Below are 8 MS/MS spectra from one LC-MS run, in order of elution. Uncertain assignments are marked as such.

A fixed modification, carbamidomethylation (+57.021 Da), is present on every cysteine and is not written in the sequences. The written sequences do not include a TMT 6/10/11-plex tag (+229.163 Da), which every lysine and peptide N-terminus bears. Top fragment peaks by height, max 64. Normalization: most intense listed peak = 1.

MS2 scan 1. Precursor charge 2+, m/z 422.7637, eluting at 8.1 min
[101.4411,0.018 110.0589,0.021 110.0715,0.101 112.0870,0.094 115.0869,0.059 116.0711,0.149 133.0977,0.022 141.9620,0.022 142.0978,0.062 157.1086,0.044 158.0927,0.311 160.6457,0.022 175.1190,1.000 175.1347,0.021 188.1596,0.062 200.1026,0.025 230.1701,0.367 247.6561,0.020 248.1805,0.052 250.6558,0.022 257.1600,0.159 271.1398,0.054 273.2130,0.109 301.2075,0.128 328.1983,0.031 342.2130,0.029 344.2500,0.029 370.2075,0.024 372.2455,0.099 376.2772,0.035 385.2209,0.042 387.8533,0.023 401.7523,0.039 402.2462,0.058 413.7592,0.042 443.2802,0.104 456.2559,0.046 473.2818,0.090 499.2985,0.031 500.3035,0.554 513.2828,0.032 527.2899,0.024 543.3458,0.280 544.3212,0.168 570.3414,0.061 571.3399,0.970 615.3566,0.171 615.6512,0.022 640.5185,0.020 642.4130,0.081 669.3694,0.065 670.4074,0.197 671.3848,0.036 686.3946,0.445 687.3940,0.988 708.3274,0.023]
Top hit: AAAGAVR
Confidence: 0.90
Modified residues: only the fixed ones | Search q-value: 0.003
Fragment ions:
175.12 → y1
402.25 → y4
473.28 → y5
544.32 → y6
301.21 → b1
372.25 → b2
443.28 → b3
500.30 → b4
571.34 → b5
670.41 → b6
157.11 → y1-18
158.09 → y1-17
257.16 → y2-17
328.20 → y3-17
385.22 → y4-17
456.26 → y5-17
527.29 → y6-17
273.21 → a1
344.25 → a2
543.35 → a5
642.41 → a6
413.76 → p-18^2+
200.10 → internal AAG
271.14 → internal AAGA
112.09 → immonium R-17
230.17 → whole tag

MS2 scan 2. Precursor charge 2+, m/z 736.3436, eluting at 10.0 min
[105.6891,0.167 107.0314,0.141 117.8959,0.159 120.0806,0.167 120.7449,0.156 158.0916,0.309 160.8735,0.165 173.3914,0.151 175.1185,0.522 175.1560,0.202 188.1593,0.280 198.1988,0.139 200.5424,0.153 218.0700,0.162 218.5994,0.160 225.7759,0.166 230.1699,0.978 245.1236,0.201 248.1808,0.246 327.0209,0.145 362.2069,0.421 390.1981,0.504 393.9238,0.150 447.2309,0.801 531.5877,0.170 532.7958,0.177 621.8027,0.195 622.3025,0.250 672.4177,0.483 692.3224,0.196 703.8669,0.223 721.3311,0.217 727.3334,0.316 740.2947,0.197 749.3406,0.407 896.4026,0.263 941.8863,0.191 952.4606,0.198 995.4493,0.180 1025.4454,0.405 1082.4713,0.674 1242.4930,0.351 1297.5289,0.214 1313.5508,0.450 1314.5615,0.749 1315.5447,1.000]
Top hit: CSGASGFEGQSR
Confidence: 0.95
Modified residues: only the fixed ones | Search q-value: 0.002 | Protein's organism: Gallus gallus
Fragment ions:
175.12 → y1
447.23 → y4
995.45 → y10
390.20 → b1
692.32 → b5
749.34 → b6
896.40 → b7
1025.45 → b8
1082.47 → b9
158.09 → y1-17
245.12 → y2-17
362.21 → a1
727.33 → p-18^2+
120.08 → immonium F
230.17 → whole tag

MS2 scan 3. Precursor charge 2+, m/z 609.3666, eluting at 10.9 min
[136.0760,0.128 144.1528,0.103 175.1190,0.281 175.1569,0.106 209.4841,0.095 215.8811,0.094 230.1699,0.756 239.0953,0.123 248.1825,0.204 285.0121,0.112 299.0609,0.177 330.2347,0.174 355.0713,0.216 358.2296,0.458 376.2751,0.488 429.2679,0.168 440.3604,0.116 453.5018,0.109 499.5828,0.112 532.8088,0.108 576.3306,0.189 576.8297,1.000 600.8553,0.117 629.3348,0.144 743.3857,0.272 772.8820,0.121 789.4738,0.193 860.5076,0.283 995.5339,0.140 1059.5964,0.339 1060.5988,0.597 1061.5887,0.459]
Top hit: QAAENVK
Confidence: 0.65
Next best: another sequence or form, 0.35
Fragment ions:
376.28 → y1
789.47 → y5
860.51 → y6
358.23 → b1
429.27 → b2
629.33 → b4
743.39 → b5
330.23 → a1
600.86 → p-17^2+
230.17 → whole tag

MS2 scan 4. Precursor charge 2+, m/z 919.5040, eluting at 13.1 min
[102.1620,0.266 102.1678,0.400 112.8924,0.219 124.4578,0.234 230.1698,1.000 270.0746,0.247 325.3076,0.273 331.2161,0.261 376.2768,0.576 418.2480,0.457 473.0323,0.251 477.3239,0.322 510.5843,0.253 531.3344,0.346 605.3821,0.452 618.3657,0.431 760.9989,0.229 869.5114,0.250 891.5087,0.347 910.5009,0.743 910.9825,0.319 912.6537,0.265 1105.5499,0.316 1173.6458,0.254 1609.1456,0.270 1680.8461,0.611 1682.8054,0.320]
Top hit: TSLSGGAGSGTQGATK
Confidence: 0.99
Modified residues: only the fixed ones | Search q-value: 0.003 | Protein's organism: Gallus gallus
Fragment ions:
376.28 → y1
477.32 → y2
605.38 → y4
891.51 → y7
331.22 → b1
418.25 → b2
531.33 → b3
618.37 → b4
910.50 → p-18^2+
910.98 → p-17^2+
230.17 → whole tag

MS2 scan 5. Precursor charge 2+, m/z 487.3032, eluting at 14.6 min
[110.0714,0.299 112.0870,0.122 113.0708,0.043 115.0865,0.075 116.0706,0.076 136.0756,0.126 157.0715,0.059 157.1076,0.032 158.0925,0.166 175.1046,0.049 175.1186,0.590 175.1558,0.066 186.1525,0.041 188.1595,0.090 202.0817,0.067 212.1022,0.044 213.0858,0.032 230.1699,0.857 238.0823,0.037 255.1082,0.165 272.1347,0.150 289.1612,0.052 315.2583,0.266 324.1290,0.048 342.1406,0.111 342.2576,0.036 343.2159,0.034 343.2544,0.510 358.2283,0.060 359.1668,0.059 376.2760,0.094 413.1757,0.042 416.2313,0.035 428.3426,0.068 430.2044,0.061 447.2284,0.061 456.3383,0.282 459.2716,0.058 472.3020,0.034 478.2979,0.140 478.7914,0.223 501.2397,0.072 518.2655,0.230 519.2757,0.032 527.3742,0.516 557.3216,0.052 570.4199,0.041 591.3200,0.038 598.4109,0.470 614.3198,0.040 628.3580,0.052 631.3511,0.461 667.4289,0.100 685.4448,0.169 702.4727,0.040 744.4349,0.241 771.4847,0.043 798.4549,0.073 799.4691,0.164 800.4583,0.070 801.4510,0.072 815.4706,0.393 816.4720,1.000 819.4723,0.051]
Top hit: LIAASNR
Confidence: 0.90
Modified residues: only the fixed ones | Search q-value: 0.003 | Protein's organism: Gallus gallus
Fragment ions:
175.12 → y1
289.16 → y2
447.23 → y4
518.27 → y5
631.35 → y6
343.25 → b1
456.34 → b2
527.37 → b3
598.41 → b4
685.44 → b5
157.11 → y1-18
158.09 → y1-17
272.13 → y2-17
359.17 → y3-17
430.20 → y4-17
501.24 → y5-17
614.32 → y6-17
667.43 → b5-18
315.26 → a1
428.34 → a2
570.42 → a4
478.30 → p-18^2+
478.79 → p-17^2+
202.08 → internal SN
112.09 → immonium R-17
230.17 → whole tag

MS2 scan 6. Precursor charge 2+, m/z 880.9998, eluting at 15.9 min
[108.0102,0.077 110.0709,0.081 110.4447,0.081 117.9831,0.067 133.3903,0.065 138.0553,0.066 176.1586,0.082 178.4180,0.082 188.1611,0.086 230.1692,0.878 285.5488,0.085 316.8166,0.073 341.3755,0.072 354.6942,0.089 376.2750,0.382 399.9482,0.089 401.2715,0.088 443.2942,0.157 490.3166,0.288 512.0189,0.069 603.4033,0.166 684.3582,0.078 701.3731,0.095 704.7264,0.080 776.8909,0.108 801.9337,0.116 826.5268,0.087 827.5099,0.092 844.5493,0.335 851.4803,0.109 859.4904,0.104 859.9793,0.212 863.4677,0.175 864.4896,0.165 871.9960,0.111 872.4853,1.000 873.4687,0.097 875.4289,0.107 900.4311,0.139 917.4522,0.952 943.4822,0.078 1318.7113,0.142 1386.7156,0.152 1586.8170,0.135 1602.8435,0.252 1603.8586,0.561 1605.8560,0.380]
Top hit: GREETDQLLNK
Confidence: 0.90
Modified residues: only the fixed ones | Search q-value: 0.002
Fragment ions:
376.28 → y1
490.32 → y2
603.40 → y3
844.55 → y5
1318.71 → y9
443.29 → b2
701.37 → b4
917.45 → b6
827.51 → y5-17
684.36 → b4-17
900.43 → b6-17
872.00 → p-18^2+
872.49 → p-17^2+
230.17 → whole tag

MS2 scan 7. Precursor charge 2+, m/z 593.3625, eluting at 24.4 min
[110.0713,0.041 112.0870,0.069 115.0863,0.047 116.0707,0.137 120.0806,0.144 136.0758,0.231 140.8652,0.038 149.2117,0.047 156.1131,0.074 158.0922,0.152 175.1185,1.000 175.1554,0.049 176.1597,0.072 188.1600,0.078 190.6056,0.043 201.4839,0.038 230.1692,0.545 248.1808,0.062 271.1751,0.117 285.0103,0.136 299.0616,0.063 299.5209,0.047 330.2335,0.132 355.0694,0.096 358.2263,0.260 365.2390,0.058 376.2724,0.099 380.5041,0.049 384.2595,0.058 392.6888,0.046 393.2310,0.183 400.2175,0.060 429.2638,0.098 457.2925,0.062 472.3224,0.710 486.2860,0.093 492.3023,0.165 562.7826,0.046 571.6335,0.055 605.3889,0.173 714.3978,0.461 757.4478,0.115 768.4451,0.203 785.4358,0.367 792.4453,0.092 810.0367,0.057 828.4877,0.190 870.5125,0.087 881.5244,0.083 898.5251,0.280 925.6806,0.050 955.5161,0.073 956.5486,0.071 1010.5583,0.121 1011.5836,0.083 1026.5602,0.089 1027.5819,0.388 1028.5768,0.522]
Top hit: QAGIDALLR
Confidence: 0.90
Modified residues: only the fixed ones | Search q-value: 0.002
Fragment ions:
175.12 → y1
472.32 → y4
757.45 → y7
828.49 → y8
358.23 → b1
429.26 → b2
486.29 → b3
714.40 → b5
785.44 → b6
898.53 → b7
1011.58 → b8
158.09 → y1-17
271.18 → y2-17
384.26 → y3-17
330.23 → a1
112.09 → immonium R-17
230.17 → whole tag

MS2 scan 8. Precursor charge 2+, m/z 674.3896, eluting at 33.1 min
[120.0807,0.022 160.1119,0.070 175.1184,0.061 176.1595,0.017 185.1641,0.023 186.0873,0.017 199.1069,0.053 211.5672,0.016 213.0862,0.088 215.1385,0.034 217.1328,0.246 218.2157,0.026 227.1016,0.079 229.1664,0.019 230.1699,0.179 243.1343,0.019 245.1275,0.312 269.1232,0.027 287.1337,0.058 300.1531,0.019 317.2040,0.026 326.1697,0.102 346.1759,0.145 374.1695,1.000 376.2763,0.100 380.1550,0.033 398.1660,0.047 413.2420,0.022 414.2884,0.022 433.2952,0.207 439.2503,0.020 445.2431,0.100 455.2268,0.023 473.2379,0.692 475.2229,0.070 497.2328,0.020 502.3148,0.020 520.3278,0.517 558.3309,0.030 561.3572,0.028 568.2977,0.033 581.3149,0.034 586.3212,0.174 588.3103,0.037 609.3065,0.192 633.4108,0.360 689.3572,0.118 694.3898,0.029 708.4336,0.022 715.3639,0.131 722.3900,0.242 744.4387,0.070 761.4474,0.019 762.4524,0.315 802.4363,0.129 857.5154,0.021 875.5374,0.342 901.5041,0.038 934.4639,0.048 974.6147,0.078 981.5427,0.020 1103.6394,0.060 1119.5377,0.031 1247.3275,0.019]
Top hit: VCPELSGK
Confidence: 0.75
Next best: another sequence or form, 0.25
Fragment ions:
376.28 → y1
433.30 → y2
520.33 → y3
633.41 → y4
762.45 → y5
586.32 → b3
715.36 → b4
502.31 → y3-18
744.44 → y5-18
558.33 → a3
230.17 → whole tag

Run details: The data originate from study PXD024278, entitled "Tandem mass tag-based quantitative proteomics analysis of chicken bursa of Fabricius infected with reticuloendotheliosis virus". The sample material stems from Gallus gallus. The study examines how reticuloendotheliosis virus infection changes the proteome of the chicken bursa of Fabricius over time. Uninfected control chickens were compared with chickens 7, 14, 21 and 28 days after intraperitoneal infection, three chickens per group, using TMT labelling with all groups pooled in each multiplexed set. Sample details: strain: specific-pathogen-free chicken; material: bursa of Fabricius; fraction: 8. Digestion protease: trypsin. MS2 spectra: HCD, acquired on Q Exactive Plus.